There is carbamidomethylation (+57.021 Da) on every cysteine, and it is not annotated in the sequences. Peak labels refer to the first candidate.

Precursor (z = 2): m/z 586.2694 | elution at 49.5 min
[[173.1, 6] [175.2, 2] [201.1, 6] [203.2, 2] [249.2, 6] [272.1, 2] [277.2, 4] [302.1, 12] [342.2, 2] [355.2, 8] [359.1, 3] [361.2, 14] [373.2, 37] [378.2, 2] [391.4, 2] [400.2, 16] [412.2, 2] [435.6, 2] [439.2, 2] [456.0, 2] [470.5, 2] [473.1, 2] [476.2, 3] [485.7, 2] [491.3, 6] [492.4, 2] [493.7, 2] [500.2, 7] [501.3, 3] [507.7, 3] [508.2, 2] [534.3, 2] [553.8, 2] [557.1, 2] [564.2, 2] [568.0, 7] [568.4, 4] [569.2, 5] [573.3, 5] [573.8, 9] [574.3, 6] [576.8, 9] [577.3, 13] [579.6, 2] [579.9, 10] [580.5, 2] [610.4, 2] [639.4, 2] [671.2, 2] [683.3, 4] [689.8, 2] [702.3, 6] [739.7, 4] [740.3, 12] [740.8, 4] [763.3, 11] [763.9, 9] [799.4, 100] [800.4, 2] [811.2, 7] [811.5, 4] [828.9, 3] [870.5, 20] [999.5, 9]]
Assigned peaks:
- y2 +WR, 361.2
- y3 +D, 476.2
- y5 +PE, 702.3
- y6 +P, 799.4
- y6 2+, 400.2
- y7 +A, 870.5
- y8 +E, 999.5
- b2 +TA, 173.1
- b3 +E, 302.1
- b4 +A, 373.2
- b4-H2O, 355.2
- p-H2O 2+, 577.3
- y6 13C, 800.4
Hits:
1. TAEAPPEDWR [0.99]
Modified residues: none
Elemental formula: C51H74N14O18
Monoisotopic mass: 1170.5306 Da
Precursor mass error: -5.4 ppm
Intensity explained: 55%
Bond coverage: 6 of 9
Protein match: NADP-dependent oxidoreductase domain-containing protein (AB1Y20_016454, A0AB34IE80)
Residues: 219-228
Organism: Prymnesium parvum
Precursor neutral mass: 1170.524 Da

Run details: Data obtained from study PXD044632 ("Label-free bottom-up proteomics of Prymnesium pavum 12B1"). The biological material was derived from Prymnesium parvum. Sample details: strain: 12B1; material: lyophilized cell pellet; extract: tryptic peptides (urea/SDS lysate). Digestion of the proteins employed trypsin. These are CID spectra acquired on Orbitrap Fusion. Fragment tolerance: 0.5 m/z.